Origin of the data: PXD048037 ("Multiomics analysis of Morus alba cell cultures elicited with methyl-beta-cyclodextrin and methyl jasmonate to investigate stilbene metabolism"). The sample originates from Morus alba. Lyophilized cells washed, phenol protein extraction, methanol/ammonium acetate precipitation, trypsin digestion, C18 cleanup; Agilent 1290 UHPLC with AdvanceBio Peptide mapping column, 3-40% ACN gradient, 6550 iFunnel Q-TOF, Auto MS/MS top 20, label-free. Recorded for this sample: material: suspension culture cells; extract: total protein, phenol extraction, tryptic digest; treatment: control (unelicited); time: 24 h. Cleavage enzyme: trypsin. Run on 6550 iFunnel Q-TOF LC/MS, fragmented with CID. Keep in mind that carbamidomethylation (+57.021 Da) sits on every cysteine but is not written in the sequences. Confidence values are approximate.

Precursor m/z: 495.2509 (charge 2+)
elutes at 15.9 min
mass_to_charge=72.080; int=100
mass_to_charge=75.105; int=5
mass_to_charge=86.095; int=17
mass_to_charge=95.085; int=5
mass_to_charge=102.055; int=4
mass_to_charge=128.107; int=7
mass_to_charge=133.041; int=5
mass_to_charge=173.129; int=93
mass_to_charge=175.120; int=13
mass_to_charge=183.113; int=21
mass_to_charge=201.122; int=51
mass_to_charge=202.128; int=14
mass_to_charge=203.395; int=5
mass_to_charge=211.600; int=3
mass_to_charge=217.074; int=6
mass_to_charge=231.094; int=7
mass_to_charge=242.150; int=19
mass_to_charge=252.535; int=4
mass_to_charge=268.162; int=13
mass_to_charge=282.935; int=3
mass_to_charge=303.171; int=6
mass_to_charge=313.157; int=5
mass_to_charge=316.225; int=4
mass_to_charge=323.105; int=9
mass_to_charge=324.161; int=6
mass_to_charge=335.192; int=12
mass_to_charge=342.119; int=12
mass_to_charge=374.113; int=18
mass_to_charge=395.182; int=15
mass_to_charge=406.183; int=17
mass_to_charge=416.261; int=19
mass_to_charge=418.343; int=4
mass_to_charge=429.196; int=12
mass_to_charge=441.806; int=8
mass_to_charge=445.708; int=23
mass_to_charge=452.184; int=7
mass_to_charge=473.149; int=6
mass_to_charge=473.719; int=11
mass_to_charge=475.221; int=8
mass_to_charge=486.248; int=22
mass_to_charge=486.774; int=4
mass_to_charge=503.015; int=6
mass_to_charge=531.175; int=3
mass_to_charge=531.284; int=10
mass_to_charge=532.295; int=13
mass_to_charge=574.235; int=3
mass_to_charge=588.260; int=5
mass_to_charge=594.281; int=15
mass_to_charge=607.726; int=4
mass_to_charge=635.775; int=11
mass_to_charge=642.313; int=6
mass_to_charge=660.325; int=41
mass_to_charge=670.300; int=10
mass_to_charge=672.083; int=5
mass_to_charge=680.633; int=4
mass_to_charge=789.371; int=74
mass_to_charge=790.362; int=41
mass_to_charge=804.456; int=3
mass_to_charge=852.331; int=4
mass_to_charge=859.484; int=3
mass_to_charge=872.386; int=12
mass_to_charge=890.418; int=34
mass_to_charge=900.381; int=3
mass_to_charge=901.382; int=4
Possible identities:
  VTEEDLQR (very strong)
Monoisotopic mass: 988.4825 Da | Mass error: +4.8 ppm | Matched intensity: 59% | Bonds covered: 6 of 7 | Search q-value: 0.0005 | Order not fixed by the main ion series: L6-Q7
Peak identities:
mass_to_charge=72.080; int=100; assignment=immonium V
mass_to_charge=75.105; int=5; assignment=?
mass_to_charge=86.095; int=17; assignment=immonium L/I
mass_to_charge=95.085; int=5; assignment=?
mass_to_charge=102.055; int=4; assignment=immonium E
mass_to_charge=128.107; int=7; assignment=?
mass_to_charge=133.041; int=5; assignment=?
mass_to_charge=173.129; int=93; assignment=a2+
mass_to_charge=175.120; int=13; assignment=y1+
mass_to_charge=183.113; int=21; assignment=b2-H2O+
mass_to_charge=201.122; int=51; assignment=b2+
mass_to_charge=202.128; int=14; assignment=?
mass_to_charge=203.395; int=5; assignment=?
mass_to_charge=211.600; int=3; assignment=?
mass_to_charge=217.074; int=6; assignment=?
mass_to_charge=231.094; int=7; assignment=?
mass_to_charge=242.150; int=19; assignment=int LQ
mass_to_charge=252.535; int=4; assignment=?
mass_to_charge=268.162; int=13; assignment=?
mass_to_charge=282.935; int=3; assignment=?
mass_to_charge=303.171; int=6; assignment=?
mass_to_charge=313.157; int=5; assignment=?
mass_to_charge=316.225; int=4; assignment=?
mass_to_charge=323.105; int=9; assignment=?
mass_to_charge=324.161; int=6; assignment=?
mass_to_charge=335.192; int=12; assignment=?
mass_to_charge=342.119; int=12; assignment=?
mass_to_charge=374.113; int=18; assignment=?
mass_to_charge=395.182; int=15; assignment=?
mass_to_charge=406.183; int=17; assignment=?
mass_to_charge=416.261; int=19; assignment=y3+
mass_to_charge=418.343; int=4; assignment=?
mass_to_charge=429.196; int=12; assignment=?
mass_to_charge=441.806; int=8; assignment=?
mass_to_charge=445.708; int=23; assignment=y7++
mass_to_charge=452.184; int=7; assignment=?
mass_to_charge=473.149; int=6; assignment=?
mass_to_charge=473.719; int=11; assignment=?
mass_to_charge=475.221; int=8; assignment=?
mass_to_charge=486.248; int=22; assignment=precursor-H2O++
mass_to_charge=486.774; int=4; assignment=?
mass_to_charge=503.015; int=6; assignment=?
mass_to_charge=531.175; int=3; assignment=?
mass_to_charge=531.284; int=10; assignment=y4+
mass_to_charge=532.295; int=13; assignment=?
mass_to_charge=574.235; int=3; assignment=b5+
mass_to_charge=588.260; int=5; assignment=?
mass_to_charge=594.281; int=15; assignment=?
mass_to_charge=607.726; int=4; assignment=?
mass_to_charge=635.775; int=11; assignment=?
mass_to_charge=642.313; int=6; assignment=y5-H2O+
mass_to_charge=660.325; int=41; assignment=y5+
mass_to_charge=670.300; int=10; assignment=?
mass_to_charge=672.083; int=5; assignment=?
mass_to_charge=680.633; int=4; assignment=?
mass_to_charge=789.371; int=74; assignment=y6+
mass_to_charge=790.362; int=41; assignment=?
mass_to_charge=804.456; int=3; assignment=?
mass_to_charge=852.331; int=4; assignment=?
mass_to_charge=859.484; int=3; assignment=?
mass_to_charge=872.386; int=12; assignment=?
mass_to_charge=890.418; int=34; assignment=y7+
mass_to_charge=900.381; int=3; assignment=?
mass_to_charge=901.382; int=4; assignment=?